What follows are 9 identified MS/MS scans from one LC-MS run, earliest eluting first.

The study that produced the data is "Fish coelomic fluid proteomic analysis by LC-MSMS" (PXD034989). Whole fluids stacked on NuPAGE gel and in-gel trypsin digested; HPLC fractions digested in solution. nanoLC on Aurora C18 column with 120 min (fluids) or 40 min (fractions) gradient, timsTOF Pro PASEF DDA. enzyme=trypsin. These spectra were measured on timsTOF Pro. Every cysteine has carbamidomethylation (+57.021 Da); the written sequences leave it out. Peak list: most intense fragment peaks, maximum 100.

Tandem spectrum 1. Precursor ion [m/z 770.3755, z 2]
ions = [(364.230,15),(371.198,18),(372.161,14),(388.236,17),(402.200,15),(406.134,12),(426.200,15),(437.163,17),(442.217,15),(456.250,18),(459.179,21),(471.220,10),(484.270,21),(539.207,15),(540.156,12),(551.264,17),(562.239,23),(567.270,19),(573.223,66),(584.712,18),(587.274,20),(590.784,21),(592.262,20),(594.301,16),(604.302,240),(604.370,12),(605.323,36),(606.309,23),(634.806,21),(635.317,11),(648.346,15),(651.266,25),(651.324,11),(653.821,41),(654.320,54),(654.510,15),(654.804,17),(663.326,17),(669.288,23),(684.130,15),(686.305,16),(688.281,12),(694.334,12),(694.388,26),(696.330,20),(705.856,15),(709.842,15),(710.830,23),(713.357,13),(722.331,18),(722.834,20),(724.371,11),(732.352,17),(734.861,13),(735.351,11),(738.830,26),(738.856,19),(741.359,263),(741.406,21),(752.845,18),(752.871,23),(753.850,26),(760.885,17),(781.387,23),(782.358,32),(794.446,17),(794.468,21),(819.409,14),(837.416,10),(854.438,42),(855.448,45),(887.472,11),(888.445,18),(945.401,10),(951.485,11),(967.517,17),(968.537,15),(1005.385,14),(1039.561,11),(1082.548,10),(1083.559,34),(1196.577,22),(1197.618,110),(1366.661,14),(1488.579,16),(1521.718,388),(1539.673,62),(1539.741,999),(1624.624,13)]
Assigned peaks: 364.230 (LLH internal) | 371.198 (y3-NH3+) | 388.236 (y3+) | 459.179 (TQND internal) | 471.220 (QNDL internal) | 484.270 (y8++) | 573.223 (b5+) | 587.274 (y5-NH3+) | 604.302 (y5+) | 653.821 (y11-H2O++) | 654.320 (y11-NH3++) | 669.288 (b6-NH3+) | 686.305 (b6+) | 713.357 (y12++) | 741.359 (y6+) | 781.387 (b7-H2O+) | 782.358 (b7-NH3+) | 837.416 (y7-NH3+) | 854.438 (y7+) | 855.448 (y7+ isotope) | 967.517 (y8+) | 1082.548 (y9+) | 1196.577 (y10+) | 1539.741 (p+)
Likeliest peptide: NTQNDLLHSENVR, 99%

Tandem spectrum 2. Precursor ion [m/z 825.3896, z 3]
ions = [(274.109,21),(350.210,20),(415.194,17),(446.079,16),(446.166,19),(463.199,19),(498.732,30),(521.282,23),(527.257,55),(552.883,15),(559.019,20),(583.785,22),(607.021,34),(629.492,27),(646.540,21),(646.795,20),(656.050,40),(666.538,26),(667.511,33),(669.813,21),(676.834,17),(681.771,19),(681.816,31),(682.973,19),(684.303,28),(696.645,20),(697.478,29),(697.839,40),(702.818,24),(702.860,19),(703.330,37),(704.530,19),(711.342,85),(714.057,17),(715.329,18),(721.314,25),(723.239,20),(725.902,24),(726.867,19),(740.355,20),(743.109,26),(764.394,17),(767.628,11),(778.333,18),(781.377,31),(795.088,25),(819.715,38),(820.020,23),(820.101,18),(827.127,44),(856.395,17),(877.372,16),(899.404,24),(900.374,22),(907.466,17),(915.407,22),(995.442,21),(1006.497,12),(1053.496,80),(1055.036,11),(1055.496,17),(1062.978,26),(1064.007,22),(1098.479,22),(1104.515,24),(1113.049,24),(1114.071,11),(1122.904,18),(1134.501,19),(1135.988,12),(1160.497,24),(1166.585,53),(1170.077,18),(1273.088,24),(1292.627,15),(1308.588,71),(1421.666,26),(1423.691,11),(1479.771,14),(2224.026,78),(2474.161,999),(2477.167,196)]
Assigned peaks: 415.194 (DWI internal) | 498.732 (y10++) | 521.282 (b5+) | 527.257 (y11++) | 583.785 (y12++) | 676.834 (y13++) | 702.818 (b12-NH3++) | 711.342 (b12++) | 715.329 (y7+) | 764.394 (b7+) | 819.715 (p-NH3+++) | 899.404 (y9+) | 1053.496 (y11+) | 1062.978 (y20++) | 1104.515 (b10-H2O+) | 1166.585 (y12+) | 1308.588 (b11+) | 1421.666 (b12+) | 2224.026 (y21+) | 2474.161 (p+)
Likeliest peptide: HIVNGKDENDWIGPPSHADGSTK, 90%

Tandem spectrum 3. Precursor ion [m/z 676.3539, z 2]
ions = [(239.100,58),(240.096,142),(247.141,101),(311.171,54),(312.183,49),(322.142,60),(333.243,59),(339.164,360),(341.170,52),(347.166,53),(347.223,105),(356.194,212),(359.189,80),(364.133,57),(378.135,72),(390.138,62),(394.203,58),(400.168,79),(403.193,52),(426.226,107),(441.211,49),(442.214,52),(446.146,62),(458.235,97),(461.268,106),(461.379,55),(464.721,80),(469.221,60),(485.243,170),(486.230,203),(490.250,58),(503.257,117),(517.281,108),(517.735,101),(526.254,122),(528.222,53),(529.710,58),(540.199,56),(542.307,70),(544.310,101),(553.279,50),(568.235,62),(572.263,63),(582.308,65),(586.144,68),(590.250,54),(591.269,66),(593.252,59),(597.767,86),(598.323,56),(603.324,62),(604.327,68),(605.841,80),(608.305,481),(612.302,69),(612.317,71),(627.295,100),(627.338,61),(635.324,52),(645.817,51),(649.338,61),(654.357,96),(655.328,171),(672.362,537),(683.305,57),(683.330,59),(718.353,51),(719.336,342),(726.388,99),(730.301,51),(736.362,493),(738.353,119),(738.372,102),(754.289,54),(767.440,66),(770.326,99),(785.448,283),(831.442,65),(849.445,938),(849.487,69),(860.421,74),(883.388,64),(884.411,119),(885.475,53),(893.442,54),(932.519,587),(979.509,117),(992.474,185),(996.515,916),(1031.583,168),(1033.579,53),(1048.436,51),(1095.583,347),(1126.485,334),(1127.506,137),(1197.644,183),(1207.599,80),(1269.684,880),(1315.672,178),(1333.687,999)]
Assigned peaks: 240.096 (b2-NH3+) | 339.164 (b3-NH3+) | 347.223 (y3+) | 356.194 (b3+) | 461.268 (y4+) | 485.243 (b4-H2O+) | 486.230 (b4-NH3+) | 490.250 (y8-NH3++) | 503.257 (b4+) | 544.310 (y5-CH4SO+) | 591.269 (y5-NH3+) | 598.323 (b5-H2O+) | 603.324 (y10-H2O++) | 608.305 (y5+) | 612.317 (y10++) | 672.362 (y6-CH4SO+) | 718.353 (y6-H2O+) | 719.336 (y6-NH3+) | 726.388 (b6-H2O+) | 736.362 (y6+) | 785.448 (y7-CH4SO+) | 831.442 (y7-H2O+) | 849.445 (y7+) | 932.519 (y8-CH4SO+) | 996.515 (y8+) | 1031.583 (y9-CH4SO+) | 1095.583 (y9+)
Likeliest peptide: QQVFLQM[Oxidation]NSLK, 99%

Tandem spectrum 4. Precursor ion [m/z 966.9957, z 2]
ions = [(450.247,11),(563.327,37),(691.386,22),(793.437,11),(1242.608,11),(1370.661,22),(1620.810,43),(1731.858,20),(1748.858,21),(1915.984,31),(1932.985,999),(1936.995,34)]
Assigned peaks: 450.247 (b4+) | 563.327 (b5+) | 691.386 (b6+) | 1242.608 (y10+) | 1370.661 (y11+) | 1620.810 (y13+) | 1731.858 (y14-NH3+) | 1748.858 (y14+) | 1932.985 (p+)
Likeliest peptide: ALQHIQTGYQNELVYR, 90%

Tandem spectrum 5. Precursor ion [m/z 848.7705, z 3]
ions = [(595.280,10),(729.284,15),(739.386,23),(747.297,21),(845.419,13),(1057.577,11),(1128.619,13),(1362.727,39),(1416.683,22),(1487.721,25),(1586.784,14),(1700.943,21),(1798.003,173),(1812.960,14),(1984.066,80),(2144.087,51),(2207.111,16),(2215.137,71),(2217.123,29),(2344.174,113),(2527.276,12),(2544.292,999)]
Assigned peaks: 595.280 (y4+) | 729.284 (b7-H2O+) | 747.297 (b7+) | 845.419 (y6+) | 1057.577 (y8+) | 1128.619 (y9+) | 1362.727 (y11+) | 1416.683 (b13+) | 1487.721 (b14+) | 1586.784 (b15+) | 1700.943 (y14+) | 1798.003 (y15+) | 1812.960 (b17+) | 1984.066 (y17+) | 2144.087 (y18+) | 2207.111 (b20+) | 2215.137 (y19+) | 2344.174 (y20+) | 2544.292 (p+)
Likeliest peptide: SIEACGEPPKIPHAVIIHQEYR, 99%

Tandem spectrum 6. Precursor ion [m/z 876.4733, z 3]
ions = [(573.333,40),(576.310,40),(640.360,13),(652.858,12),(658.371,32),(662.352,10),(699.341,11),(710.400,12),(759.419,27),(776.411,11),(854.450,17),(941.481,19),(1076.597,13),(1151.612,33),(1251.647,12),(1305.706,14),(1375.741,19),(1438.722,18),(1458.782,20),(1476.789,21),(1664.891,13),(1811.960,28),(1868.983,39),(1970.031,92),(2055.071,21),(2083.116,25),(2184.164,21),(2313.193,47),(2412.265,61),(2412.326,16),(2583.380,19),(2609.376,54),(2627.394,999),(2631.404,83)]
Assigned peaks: 573.333 (y5+) | 576.310 (y11++) | 640.360 (b6-H2O+) | 652.858 (b12++) | 658.371 (b6+) | 662.352 (y13++) | 710.400 (y6+) | 759.419 (b7+) | 776.411 (y15++) | 854.450 (y8+) | 941.481 (y9+) | 1076.597 (b10+) | 1151.612 (y11+) | 1375.741 (b13+) | 1438.722 (y14+) | 1458.782 (b14-H2O+) | 1476.789 (b14+) | 1664.891 (y16+) | 1811.960 (y17+) | 1868.983 (y18+) | 1970.031 (y19+) | 2055.071 (b20+) | 2083.116 (y20+) | 2184.164 (y21+) | 2313.193 (y22+) | 2412.265 (y23+) | 2627.394 (p+)
Likeliest peptide: SKVETITGFLIDATPLSGSHPTISR, 99%

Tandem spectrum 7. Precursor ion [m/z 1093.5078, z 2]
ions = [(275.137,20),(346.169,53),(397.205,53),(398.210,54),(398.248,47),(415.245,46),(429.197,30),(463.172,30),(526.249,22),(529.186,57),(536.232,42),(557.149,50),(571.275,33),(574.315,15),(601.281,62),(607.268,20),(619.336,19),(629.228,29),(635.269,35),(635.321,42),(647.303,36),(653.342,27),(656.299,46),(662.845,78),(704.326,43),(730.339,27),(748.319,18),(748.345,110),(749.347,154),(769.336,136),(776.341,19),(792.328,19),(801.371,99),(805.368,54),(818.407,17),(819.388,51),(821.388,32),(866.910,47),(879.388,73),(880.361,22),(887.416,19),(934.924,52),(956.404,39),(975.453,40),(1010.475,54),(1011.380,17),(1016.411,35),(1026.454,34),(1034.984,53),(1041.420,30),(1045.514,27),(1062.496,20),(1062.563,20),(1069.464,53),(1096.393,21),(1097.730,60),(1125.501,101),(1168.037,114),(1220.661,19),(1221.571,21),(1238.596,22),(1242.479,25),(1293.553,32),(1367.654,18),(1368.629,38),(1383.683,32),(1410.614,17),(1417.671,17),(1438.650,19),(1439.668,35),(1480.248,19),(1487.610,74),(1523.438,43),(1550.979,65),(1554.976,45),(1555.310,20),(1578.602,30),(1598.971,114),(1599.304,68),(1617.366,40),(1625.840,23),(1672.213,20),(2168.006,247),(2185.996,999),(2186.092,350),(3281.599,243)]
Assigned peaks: 397.205 (y3+) | 526.249 (y4+) | 607.268 (a6+) | 635.269 (b6+) | 730.339 (b7-H2O+) | 748.345 (b7+) | 769.336 (y6+) | 801.371 (b8-H2O+) | 819.388 (b8+) | 1010.475 (y8+) | 1125.501 (y9+) | 1221.571 (y10-NH3+) | 1238.596 (y10+) | 1367.654 (y11+) | 1417.671 (b13+) | 1438.650 (y12+) | 2185.996 (p+)
Likeliest peptide: TAFDEAIAELDQLNEESYK, 90%

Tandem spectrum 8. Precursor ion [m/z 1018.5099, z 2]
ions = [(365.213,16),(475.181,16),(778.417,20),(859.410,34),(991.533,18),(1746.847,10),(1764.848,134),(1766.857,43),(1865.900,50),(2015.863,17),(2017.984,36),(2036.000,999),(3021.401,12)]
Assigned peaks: 365.213 (y3+) | 475.181 (PFDD internal) | 778.417 (y6+) | 859.410 (b8+) | 991.533 (y8+) | 1746.847 (y15-H2O+) | 1764.848 (y15+) | 1865.900 (y16+) | 2036.000 (p+)
Likeliest peptide: GLTPFDDIADNVHYLFAK, 90%

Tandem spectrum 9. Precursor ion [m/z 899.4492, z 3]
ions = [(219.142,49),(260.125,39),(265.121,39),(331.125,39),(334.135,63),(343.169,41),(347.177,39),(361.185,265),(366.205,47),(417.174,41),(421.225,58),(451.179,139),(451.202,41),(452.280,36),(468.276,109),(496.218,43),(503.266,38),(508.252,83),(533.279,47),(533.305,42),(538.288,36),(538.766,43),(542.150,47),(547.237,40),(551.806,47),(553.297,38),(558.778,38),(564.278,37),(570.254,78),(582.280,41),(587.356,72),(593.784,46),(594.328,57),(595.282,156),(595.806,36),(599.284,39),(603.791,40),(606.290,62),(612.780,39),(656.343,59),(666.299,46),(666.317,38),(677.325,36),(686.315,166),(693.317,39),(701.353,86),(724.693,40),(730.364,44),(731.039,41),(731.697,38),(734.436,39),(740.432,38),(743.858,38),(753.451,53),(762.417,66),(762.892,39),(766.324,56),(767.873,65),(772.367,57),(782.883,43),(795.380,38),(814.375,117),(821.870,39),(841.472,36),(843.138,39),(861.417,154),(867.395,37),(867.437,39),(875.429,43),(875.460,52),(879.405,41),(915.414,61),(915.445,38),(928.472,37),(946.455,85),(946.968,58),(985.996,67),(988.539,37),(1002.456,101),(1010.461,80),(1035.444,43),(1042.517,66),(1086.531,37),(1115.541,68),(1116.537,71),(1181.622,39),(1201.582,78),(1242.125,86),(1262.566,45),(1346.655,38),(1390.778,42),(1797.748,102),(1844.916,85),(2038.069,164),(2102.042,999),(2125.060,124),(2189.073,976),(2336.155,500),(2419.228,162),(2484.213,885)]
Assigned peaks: 260.125 (STA internal) | 343.169 (b3-H2O+) | 361.185 (b3+) | 468.276 (PLGIS internal) | 508.252 (b4+) | 595.282 (b5+) | 599.284 (y5+) | 666.299 (y13-H2O++) | 686.315 (y6+) | 814.375 (y8+) | 861.417 (y17++) | 915.414 (y9+) | 946.455 (y19++) | 1002.456 (y10+) | 1042.517 (y21-H2O++) | 1086.531 (y22-NH3++) | 1115.541 (y11+) | 1116.537 (y11+ isotope) | 1242.125 (y24++) | 1262.566 (y12+) | 2102.042 (y21+) | 2189.073 (y22+) | 2336.155 (y23+)
Likeliest peptide: NVFFSPLGISTALSM[Oxidation]LSTGASGETHR, 99%